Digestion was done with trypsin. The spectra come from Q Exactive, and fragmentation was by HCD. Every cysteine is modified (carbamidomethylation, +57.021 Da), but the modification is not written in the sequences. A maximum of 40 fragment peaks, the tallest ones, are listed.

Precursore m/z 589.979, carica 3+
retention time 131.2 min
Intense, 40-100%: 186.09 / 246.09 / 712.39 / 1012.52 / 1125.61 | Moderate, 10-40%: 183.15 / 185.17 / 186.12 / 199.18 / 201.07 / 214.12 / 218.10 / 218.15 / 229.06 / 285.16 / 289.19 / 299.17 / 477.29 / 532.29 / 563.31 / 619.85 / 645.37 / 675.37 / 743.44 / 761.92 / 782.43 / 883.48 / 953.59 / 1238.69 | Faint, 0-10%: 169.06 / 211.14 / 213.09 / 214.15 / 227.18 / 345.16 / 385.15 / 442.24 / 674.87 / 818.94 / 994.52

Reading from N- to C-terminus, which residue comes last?
Lysine, written K.

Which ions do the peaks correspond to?
- y2+, 218.15
- y3+, 289.19
- y5+, 532.29
- y6+, 645.37
- y7+, 782.43
- y8+, 883.48
- y8++, 442.24
- y9+, 1012.52
- y10+, 1125.61
- y10++, 563.31
- y11+, 1238.69
- y11++, 619.85
- y13++, 712.39
- y14++, 761.92
- y15++, 818.94
- b2+, 246.09
- b3+, 345.16
- y12-H2O++, 674.87
- y12-NH3++, 675.37
- b2-NH3+, 229.06
- b4-NH3+, 385.15
- a2+, 218.10
- int(GQ), 186.09
- int(NV-CO), 186.12
- int(IL-CO), 199.18
- int(NV), 214.12
- int(IL), 227.18
- int(VGQ), 285.16
- int(GQI), 299.17

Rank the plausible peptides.
MNVGQILETHLGWAAK (0.99)

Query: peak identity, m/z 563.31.
For m/z 563.31, the assignment is y10++: the last 10 residues (LETHLGWAAK), charge 2+.

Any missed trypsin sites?
No site was missed.

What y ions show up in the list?
y2, y3, y5, y6, y7, y8, y9, y10, y11, y13, y14 and y15.

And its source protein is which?
DNA-directed RNA polymerase subunit beta (rpoB, O67762), residues 1211 to 1226.